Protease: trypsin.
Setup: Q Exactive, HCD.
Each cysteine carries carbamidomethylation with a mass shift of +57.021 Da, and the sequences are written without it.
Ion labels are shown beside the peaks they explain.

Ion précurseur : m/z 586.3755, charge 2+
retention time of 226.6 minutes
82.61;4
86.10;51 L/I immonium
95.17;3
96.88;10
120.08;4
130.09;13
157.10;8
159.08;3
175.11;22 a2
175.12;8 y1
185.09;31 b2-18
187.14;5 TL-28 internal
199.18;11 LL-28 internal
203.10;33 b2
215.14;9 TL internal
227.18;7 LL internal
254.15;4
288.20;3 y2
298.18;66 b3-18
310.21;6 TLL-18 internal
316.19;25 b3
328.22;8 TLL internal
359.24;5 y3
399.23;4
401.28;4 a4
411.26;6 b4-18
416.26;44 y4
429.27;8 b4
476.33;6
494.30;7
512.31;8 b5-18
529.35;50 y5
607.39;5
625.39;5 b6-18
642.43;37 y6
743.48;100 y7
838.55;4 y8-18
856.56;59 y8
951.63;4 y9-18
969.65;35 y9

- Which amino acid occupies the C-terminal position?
  Arginine (R).

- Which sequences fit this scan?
  TTLLTLIGALR (prob. 99%)

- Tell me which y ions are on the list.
  y1, y2, y3, y4, y5, y6, y7, y8 and y9.